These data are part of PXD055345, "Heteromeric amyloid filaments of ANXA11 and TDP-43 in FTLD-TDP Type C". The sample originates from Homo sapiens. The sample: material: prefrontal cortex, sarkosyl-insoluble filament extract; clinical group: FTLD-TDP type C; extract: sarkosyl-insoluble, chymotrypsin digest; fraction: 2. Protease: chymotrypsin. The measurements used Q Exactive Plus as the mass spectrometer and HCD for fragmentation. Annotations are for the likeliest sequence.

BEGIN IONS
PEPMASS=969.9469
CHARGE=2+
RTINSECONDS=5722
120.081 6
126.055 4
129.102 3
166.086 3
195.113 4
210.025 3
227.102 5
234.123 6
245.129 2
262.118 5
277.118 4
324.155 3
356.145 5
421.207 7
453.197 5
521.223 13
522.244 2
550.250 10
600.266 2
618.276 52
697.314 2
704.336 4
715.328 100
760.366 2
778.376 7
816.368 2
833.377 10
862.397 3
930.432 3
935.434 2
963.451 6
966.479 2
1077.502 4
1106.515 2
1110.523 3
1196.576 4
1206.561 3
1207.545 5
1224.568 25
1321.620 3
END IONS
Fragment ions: 166.086 -> y1; 521.223 -> y4; 618.276 -> y5; 715.328 -> y6; 862.397 -> y7; 1106.515 -> y9; 262.118 -> b2; 704.336 -> b6; 833.377 -> b7; 930.432 -> b8; 1077.502 -> b9; 1224.568 -> b10; 1321.620 -> b11; 277.118 -> y2-H2O; 600.266 -> y5-H2O; 697.314 -> y6-H2O; 1206.561 -> b10-H2O; 1207.545 -> b10-NH3; 234.123 -> a2; 1196.576 -> a10; 195.113 -> PP internal; 227.102 -> EP internal; 245.129 -> PF internal; 324.155 -> PPE internal; 356.145 -> EEP internal; 421.207 -> PPPE internal; 453.197 -> PPEE internal; 550.250 -> PPPEE internal; 120.081 -> imm. F
Hits:
1. NFGQKEEPFFPPPEEF, high, 99%
Mods: none | Elemental formula: C93H123N19O27 | Monoisotopic mass: 1937.8836 Da | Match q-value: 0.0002 | Species: Homo sapiens | Order not shown by the fragments: N1-F2, G3-E6, P13-E15